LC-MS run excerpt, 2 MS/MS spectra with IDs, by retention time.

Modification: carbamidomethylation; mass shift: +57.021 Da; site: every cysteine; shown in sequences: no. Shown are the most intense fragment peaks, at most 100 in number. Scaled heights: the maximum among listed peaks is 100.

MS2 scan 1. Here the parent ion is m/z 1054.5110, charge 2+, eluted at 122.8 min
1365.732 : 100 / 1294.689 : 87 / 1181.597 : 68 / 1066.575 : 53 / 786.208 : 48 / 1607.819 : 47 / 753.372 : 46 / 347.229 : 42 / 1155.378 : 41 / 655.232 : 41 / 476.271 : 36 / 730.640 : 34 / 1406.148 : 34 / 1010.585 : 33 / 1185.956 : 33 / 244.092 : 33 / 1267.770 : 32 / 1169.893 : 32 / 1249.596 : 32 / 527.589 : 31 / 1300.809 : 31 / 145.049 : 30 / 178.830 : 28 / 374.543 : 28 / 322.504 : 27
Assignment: ADNEAGNAAIDSLLNYETVK, good
Peaks accounted for:
244.092  int. NE
347.229  y3+
476.271  y4+
655.232  b7-NH3+
753.372  y6+
1066.575  y9+
1181.597  y10+
1294.689  y11+
1365.732  y12+
1607.819  y15+

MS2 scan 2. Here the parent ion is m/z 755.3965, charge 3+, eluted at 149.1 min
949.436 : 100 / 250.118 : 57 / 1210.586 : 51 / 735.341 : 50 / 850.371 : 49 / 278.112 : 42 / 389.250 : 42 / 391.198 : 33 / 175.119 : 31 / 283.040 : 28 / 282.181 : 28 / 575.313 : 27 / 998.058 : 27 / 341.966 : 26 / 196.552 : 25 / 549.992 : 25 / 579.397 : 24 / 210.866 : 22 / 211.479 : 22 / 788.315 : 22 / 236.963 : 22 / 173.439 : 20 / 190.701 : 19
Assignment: NYLPAINGIVFLVDCADLTR, good
Peaks accounted for:
175.119  y1+
250.118  a2+
278.112  b2+
282.181  int. LPA
389.250  y3+
391.198  b3+
575.313  y5+
735.341  y6+
850.371  y7+
949.436  y8+

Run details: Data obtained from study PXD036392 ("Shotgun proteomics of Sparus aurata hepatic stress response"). Material from Sparus aurata was analysed. The sample: material: liver; trial: net handling; time: 45 days. Enzyme: trypsin. Analysis was carried out on Q Exactive.